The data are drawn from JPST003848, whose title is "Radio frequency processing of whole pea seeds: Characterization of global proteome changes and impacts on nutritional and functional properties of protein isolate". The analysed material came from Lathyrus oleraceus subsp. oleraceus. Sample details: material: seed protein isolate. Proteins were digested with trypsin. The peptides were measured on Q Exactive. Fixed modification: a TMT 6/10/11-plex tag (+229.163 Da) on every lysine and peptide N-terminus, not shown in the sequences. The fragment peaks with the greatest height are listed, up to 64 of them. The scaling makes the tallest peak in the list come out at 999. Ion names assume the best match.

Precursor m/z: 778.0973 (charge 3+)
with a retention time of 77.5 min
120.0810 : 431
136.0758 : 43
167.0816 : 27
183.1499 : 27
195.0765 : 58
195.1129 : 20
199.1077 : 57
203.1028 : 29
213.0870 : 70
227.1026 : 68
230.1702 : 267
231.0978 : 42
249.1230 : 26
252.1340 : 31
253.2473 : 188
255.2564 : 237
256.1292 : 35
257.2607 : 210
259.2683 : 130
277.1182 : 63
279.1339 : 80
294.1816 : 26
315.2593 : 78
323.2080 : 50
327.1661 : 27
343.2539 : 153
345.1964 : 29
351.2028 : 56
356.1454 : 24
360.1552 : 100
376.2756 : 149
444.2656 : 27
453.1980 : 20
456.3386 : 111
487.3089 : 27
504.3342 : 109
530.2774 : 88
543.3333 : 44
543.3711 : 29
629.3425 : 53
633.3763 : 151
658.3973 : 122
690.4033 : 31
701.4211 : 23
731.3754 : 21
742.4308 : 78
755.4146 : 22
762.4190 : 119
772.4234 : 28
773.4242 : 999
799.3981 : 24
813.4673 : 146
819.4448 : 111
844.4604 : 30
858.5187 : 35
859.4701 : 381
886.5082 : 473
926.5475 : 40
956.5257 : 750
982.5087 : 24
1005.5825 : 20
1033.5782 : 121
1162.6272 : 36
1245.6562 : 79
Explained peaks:
773.4242 b5
956.5257 y6
886.5082 b6
120.0810 Imm-F
859.4701 y5
230.1702 tag ion
343.2539 b1
633.3763 y3
376.2756 y1
658.3973 b4
1033.5782 b7
762.4190 y4
456.3386 b2
504.3342 y2
1245.6562 b9-H2O
315.2593 a1
213.0870 int ET-H2O
227.1026 int PE
277.1182 int FE
199.1077 int PE-CO
231.0978 int ET
1162.6272 b8
858.5187 a6
543.3711 b3
203.1028 int ET-CO
772.4234 parent-NH3+++
487.3089 y2-NH3
249.1230 int FE-CO
356.1454 int PEE
755.4146 b5-H2O
195.1129 int PP
453.1980 int PPEE
1005.5825 a7
Suggested sequence: IISDDIFETLPPEEQK - very strong, 99%
Modified residues: only the fixed ones | Theoretical neutral mass: 2331.2615 Da | Precursor mass error: +3.7 ppm | Intensity explained: 71% | Bonds covered: 14 of 15 | Protein match: Oil body-associated protein 2A (KIW84_015179, A0A9D5BQ22) | Protein positions: 100-115 | Observed mass: 2331.270 Da | Order not shown by the fragments: T9-L10